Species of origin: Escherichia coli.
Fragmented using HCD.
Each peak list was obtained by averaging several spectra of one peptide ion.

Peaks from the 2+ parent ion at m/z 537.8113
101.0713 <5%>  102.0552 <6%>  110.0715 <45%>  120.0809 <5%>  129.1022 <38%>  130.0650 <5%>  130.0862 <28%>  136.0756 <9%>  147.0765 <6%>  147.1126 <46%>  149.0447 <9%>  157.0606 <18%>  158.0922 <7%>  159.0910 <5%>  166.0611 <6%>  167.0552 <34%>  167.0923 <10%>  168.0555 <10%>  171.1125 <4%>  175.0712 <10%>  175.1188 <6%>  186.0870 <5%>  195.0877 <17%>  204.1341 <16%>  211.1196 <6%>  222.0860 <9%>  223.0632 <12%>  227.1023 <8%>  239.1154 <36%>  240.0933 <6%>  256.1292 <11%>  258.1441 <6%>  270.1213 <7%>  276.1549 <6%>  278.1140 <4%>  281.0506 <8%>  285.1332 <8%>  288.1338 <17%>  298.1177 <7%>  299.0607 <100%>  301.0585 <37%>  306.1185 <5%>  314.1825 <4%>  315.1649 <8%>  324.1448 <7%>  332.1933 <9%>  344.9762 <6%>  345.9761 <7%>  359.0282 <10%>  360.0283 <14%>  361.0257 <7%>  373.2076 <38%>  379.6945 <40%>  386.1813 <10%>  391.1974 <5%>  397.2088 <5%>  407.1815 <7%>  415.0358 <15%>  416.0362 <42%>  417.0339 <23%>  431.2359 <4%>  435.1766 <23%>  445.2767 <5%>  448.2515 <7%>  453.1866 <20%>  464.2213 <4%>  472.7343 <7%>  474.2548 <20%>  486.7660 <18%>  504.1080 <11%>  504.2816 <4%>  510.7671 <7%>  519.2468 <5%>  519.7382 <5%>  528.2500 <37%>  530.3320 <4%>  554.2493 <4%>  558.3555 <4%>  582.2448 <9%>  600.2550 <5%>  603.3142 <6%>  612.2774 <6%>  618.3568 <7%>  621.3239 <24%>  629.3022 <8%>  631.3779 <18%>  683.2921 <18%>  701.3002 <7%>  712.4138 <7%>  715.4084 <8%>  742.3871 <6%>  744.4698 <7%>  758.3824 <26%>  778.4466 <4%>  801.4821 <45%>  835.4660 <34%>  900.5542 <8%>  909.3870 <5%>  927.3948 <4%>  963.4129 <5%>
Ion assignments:
147.1126	y1 +K
530.3320	y5
631.3779	y6 +T
744.4698	y7 +L
801.4821	y8 +G
900.5542	y9 +V
175.0712	b2 +SS
129.1022	y1-H2O
130.0862	y1-NH3
157.0606	b2-H2O
256.1292	b3-H2O
147.0765	a2
101.0713	Q immonium
Possible sequences:
- SSVGLTQAALK [0.90]
Mods: none
Calculated monoisotopic mass: 1073.6081 Da
Matched intensity: 18%
Backbone bonds with an ion: 6 of 10
Organism: Escherichia coli
Order not shown by the fragments: Q7-L10